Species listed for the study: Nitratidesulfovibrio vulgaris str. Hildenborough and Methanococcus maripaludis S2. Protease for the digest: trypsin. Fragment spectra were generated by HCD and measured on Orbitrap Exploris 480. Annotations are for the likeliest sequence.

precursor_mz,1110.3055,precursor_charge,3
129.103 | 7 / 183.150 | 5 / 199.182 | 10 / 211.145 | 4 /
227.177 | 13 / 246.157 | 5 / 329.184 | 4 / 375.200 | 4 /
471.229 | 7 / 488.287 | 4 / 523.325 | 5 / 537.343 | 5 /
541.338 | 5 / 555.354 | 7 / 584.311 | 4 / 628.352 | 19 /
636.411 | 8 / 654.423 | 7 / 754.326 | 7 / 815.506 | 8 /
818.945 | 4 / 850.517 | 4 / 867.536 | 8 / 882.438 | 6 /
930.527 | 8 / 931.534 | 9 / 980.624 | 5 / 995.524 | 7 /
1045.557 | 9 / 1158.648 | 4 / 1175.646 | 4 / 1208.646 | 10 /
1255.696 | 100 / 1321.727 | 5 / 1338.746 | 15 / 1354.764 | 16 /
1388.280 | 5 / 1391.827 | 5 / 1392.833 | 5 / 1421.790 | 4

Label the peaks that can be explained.
1255.696 y11+; 628.352 y11++; 1354.764 y12+; 227.177 b2+; 199.182 a2+; 931.534 b18++; 1045.557 y9+; 636.411 b6-H2O+; 867.536 b9+; 930.527 y8+; 815.506 y7+; 471.229 int. EPIM; 654.423 b6+; 555.354 b5+; 980.624 b10+; 1392.833 b14+ isotope; 183.150 int. PI-CO; 1391.827 b14+; 246.157 y2+; 537.343 b5-H2O+; 1158.648 y10+; 850.517 b9-NH3+; 211.145 int. PI; 375.200 y3+; 329.184 int. INT; 488.287 y4+; 584.311 int. PIMEI

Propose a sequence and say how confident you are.
LIINTVGGVIKPGEPIMEIVPLDDTLLIEAR, 0.99

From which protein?
Type I secretion membrane fusion protein, HlyD family (DVU_1018, Q72DB1, Nitratidesulfovibrio vulgaris), residues 292 to 322.

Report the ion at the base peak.
At m/z 1255.696 the ion is y11+, which denotes the last 11 residues (PLDDTLLIEAR), charge 1+.